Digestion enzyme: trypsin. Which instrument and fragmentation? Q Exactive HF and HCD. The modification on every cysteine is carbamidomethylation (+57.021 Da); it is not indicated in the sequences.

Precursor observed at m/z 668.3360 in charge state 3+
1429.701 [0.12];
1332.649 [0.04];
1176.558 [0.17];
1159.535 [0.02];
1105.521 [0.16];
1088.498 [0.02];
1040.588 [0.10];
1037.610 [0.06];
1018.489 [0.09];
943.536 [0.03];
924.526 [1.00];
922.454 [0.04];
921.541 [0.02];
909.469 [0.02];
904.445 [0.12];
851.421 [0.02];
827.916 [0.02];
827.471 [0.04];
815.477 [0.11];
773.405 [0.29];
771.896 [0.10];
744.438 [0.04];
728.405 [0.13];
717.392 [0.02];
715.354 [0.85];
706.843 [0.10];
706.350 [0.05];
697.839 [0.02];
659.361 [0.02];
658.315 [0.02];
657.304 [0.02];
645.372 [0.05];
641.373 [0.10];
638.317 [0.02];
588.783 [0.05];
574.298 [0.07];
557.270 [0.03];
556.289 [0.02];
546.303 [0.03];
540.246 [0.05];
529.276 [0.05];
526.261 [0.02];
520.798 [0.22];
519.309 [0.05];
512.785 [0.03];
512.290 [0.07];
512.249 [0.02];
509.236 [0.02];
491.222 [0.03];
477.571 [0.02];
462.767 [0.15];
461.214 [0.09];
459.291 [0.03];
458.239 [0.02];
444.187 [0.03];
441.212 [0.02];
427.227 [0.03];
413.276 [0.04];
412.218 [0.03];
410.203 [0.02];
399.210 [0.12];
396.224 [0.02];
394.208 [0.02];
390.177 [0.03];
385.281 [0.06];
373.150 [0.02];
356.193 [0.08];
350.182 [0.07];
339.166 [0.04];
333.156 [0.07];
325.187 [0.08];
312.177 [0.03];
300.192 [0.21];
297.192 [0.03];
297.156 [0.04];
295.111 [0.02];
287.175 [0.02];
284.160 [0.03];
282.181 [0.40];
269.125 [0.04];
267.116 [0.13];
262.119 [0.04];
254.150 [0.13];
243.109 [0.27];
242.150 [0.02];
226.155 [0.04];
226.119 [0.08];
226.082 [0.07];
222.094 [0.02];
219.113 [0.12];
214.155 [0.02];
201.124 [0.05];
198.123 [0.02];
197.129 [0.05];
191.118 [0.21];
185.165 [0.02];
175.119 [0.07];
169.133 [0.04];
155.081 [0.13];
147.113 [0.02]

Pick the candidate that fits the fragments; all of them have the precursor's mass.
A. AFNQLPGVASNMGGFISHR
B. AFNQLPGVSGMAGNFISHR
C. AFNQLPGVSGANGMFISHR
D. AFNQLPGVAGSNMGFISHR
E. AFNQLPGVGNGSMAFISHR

AFNQLPGVASNMGGFISHR (A).

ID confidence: near certain
Peak identities: 175.119 y1, 191.118 a2, 219.113 b2, 254.150 int PGV, 262.119 int GGF, 312.177 y2, 325.187 int PGVA, 333.156 b3, 350.182 y6-NH3^2+, 356.193 int NQL, 390.177 int FNQ, 396.224 int QLPG, 399.210 y3, 412.218 int PGVAS, 444.187 b4-NH3, 461.214 b4, 512.290 y4, 526.261 int PGVASN, 546.303 a5, 556.289 b5-H2O, 557.270 b5-NH3, 574.298 b5, 588.783 y11^2+, 638.317 y12^2+, 658.315 y13-NH3^2+, 659.361 y5, 706.350 y14-H2O^2+, 706.843 y14-NH3^2+, 715.354 y14^2+, 771.896 y15^2+, 773.405 y7, 904.445 y8, 1018.489 y9, 1088.498 y10-NH3, 1105.521 y10, 1159.535 y11-NH3, 1176.558 y11, 1332.649 y13, 1429.701 y14
Probably co-isolated: MYPQAVWAQIK, charge 2, m/z 667.85; its peaks: 147.113 y1, 295.111 b2, 459.291 y4, 645.372 y5, 744.438 y6, 815.477 y7, 943.536 y8, 1040.588 y9